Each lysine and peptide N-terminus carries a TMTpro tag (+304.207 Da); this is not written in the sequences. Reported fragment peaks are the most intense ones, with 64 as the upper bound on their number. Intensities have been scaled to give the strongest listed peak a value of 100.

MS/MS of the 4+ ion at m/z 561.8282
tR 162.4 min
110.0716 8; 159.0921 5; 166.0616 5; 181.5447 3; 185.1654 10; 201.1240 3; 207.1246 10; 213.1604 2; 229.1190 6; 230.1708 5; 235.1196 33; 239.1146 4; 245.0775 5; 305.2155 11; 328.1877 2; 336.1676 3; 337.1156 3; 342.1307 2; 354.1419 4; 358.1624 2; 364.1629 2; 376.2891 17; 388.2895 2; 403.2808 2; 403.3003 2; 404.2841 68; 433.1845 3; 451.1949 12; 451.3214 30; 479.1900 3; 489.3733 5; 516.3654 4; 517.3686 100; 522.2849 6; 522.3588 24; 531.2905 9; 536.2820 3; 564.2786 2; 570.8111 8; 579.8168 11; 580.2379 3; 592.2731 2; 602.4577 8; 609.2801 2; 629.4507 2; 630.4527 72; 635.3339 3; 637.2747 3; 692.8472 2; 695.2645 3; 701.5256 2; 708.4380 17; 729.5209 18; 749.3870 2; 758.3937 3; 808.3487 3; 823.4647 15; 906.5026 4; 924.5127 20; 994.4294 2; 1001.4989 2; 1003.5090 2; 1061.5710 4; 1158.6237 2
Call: VLLVIDEPHTDWAK (confident)
Modified residues: only the fixed ones
Theoretical neutral mass: 2243.2811 Da
Intensity explained: 91%
Bonds covered: 11 of 13
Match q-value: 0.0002
Source protein: Synapsin-1 (Syn1, O88935)
Precursor neutral mass: 2243.284 Da
Residues the ladder does not order: I5-E7
Peak assignments:
m/z 110.0716: immonium H
m/z 159.0921: immonium W
m/z 185.1654: int LV-CO
m/z 201.1240: int ID-CO
m/z 207.1246: int PH-CO
m/z 213.1604: int LV
m/z 229.1190: int ID
m/z 235.1196: int PH
m/z 239.1146: int HT
m/z 245.0775: int DE
m/z 305.2155: whole tag
m/z 328.1877: int VID
m/z 336.1676: int PHT
m/z 342.1307: int DEP
m/z 354.1419: int HTD
m/z 358.1624: int IDE
m/z 364.1629: int EPH
m/z 376.2891: a1
m/z 404.2841: b1
m/z 451.1949: int PHTD
m/z 451.3214: y1
m/z 479.1900: int DEPH
m/z 489.3733: a2
m/z 517.3686: b2
m/z 522.2849: y6-H2O(2+)
m/z 522.3588: y2
m/z 531.2905: y6(2+)
m/z 570.8111: y7-H2O(2+)
m/z 579.8168: y7(2+)
m/z 602.4577: a3
m/z 630.4527: b3
m/z 635.3339: y8-H2O(2+)
m/z 637.2747: int PHTDW
m/z 692.8472: y9-H2O(2+)
m/z 701.5256: a4
m/z 708.4380: y3
m/z 729.5209: b4
m/z 749.3870: y10-H2O(2+)
m/z 758.3937: y10(2+)
m/z 823.4647: y4
m/z 906.5026: y5-H2O
m/z 924.5127: y5
m/z 1061.5710: y6
m/z 1158.6237: y7

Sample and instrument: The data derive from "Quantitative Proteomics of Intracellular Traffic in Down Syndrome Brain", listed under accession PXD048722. Sample from Mus musculus. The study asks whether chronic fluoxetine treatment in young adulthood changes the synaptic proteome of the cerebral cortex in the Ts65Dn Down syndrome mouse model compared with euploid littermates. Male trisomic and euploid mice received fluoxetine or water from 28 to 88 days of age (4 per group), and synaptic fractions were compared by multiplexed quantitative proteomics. Cortex synaptic (Triton-insoluble) fraction; urea/thiourea extraction, barocycler trypsin digestion, TMTpro 16plex labelling, high-pH reversed-phase fractionation with concatenation; nanoLC C18 on Orbitrap Eclipse with FAIMS (CV -45/-60/-75), HCD MS2. Conditions of this sample: strain: Ts65Dn x B6C3F1 offspring; material: cerebral cortex synaptic fraction; extract: Triton-insoluble synaptic fraction. Digestion enzyme: trypsin.